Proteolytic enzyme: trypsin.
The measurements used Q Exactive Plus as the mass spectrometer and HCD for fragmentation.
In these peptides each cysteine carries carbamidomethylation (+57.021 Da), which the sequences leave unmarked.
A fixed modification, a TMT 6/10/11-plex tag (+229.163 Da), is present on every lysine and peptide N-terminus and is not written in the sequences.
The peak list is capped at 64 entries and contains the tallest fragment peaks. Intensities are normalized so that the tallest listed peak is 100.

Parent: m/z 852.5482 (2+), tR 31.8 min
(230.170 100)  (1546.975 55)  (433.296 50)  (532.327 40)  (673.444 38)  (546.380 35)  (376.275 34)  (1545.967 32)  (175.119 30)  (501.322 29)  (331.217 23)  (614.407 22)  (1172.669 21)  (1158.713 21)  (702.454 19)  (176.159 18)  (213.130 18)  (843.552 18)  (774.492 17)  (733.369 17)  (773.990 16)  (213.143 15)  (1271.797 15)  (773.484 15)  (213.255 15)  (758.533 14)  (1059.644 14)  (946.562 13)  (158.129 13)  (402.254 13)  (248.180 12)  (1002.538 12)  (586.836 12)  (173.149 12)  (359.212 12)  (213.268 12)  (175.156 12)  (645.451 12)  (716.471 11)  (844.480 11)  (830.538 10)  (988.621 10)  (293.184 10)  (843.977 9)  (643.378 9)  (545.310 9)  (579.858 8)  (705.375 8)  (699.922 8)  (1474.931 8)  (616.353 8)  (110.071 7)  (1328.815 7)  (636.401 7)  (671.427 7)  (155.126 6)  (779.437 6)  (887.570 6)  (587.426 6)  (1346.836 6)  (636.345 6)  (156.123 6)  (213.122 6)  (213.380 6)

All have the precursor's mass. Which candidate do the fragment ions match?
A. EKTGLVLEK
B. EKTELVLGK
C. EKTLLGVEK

(B)

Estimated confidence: confident, 99%
Identified fragments: intact tag = 230.170 | a1+ = 331.217 | b1+ = 359.212 | y1+ = 376.275 | y2+ = 433.296 | y3+ = 546.380 | b6++ = 579.858 | b7++ = 636.401 | y4+ = 645.451 | y8++ = 673.444 | b2+ = 716.471 | y5+ = 758.533 | y6+ = 887.570 | b4+ = 946.562 | y7+ = 988.621 | b5+ = 1059.644 | b6+ = 1158.713 | b7+ = 1271.797 | b8+ = 1328.815